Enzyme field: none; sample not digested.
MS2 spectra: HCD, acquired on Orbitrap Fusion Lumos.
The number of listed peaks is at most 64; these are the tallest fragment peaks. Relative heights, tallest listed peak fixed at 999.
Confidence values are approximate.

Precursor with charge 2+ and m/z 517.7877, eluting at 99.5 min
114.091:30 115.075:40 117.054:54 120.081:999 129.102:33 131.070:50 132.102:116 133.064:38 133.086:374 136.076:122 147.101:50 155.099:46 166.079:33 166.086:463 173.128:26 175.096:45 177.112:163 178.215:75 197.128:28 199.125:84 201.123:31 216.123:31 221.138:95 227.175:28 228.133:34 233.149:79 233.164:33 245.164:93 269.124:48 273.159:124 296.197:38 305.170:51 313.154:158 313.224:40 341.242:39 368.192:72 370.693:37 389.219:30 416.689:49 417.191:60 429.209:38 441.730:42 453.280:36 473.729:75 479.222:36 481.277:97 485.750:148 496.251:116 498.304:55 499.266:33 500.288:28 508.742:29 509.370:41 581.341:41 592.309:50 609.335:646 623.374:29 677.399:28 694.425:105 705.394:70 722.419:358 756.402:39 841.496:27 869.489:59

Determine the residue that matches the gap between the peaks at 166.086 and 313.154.
For a gap of 147.068, the match is phenylalanine (F), with residue mass 147.068.

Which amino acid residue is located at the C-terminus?
Residue: phenylalanine (F).

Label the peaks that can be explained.
120.081: immonium F
609.335: b6
166.086: y1
722.419: b7
313.154: y2
496.251: internal PNGVQ
694.425: a7
481.277: b5
368.192: internal PNGV
705.394: b7-17
869.489: b8
592.309: b6-17
269.124: internal PNG
581.341: a6
453.280: a5
228.133: internal VQ
389.219: internal QIF
841.496: a8

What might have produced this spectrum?
#1 IPNGVQIFF - near certain

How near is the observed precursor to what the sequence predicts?
The calculated m/z equals 517.7871; accordingly, the error equals +1.1 ppm.